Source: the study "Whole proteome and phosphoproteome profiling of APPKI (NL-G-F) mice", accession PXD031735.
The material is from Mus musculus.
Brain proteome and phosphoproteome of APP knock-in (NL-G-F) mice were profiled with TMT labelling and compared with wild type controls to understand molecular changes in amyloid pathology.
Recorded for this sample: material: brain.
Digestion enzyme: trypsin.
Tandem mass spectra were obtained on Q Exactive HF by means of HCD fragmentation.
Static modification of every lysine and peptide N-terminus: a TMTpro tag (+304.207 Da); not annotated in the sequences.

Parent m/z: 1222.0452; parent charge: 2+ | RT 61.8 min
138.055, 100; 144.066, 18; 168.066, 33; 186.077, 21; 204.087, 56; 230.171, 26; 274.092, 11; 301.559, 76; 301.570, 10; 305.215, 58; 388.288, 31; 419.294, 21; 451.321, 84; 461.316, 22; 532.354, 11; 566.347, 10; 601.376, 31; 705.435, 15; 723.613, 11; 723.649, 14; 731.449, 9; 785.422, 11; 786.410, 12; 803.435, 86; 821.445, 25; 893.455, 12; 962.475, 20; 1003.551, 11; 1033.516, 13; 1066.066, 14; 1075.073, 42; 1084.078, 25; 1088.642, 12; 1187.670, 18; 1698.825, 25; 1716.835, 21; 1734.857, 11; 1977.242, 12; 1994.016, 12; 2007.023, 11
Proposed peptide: RASSDLS[+79.9663]IAS[+79.9663]S[+79.9663]EEDK [0.80]; else RAS[+79.9663]SDLSIAS[+79.9663]S[+79.9663]EEDK [0.10]; else RASS[+79.9663]DLSIAS[+79.9663]S[+79.9663]EEDK [0.05]
Measured neutral mass: 2442.076 Da
Ion assignments under the best match:
cleaved tag: 305.22
y1: 451.32
b1: 461.32
b2: 532.35
y2: 566.35
b3-H2O: 601.38
b5-H2O: 803.44
b5: 821.45
y5-H3PO4: 893.46
b7-H3PO4: 1003.55
b9-H3PO4: 1187.67